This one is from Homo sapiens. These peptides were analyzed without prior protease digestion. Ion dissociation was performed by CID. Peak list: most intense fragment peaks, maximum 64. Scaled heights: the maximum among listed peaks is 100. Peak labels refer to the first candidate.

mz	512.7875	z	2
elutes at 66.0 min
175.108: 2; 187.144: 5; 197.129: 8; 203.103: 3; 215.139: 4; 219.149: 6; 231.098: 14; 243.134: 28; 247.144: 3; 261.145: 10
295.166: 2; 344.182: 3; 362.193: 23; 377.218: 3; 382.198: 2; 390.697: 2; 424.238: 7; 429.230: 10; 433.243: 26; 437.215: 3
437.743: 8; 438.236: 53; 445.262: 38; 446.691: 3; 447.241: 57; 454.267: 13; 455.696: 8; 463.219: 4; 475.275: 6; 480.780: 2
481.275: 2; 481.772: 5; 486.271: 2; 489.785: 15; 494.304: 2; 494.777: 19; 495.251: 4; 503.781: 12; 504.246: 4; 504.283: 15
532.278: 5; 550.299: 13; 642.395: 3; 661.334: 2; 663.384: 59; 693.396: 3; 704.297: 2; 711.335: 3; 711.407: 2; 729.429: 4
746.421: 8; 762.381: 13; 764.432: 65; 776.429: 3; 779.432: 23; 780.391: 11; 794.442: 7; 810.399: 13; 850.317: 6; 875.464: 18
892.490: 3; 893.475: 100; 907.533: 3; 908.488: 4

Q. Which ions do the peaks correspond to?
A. 187.14 int LT-CO | 197.13 int LT-H2O | 203.10 int TE-CO | 215.14 int LT | 231.10 int TE | 243.13 y2-H2O | 261.15 y2 | 344.18 y3-H2O | 362.19 y3 | 437.22 b4 | 438.24 b8-H2O++ | 447.24 b8++ | 475.28 y4 | 503.78 parent-H2O++ | 550.30 b5 | 663.38 b6 | 746.42 b7-H2O | 764.43 b7 | 875.46 b8-H2O | 893.48 b8

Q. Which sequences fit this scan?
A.
- ALHDILTEI 0.99

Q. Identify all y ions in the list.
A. y2, y3 and y4.

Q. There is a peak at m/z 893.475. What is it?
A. Peak at m/z 893.475, assigned b8: the first 8 residues (ALHDILTE), charge 1+.

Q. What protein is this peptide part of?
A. Replication factor C subunit 5 (RFC5, P40937), residues 276 to 284.

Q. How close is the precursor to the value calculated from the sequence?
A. theoretical_mz=512.7873; error=+0.4 ppm.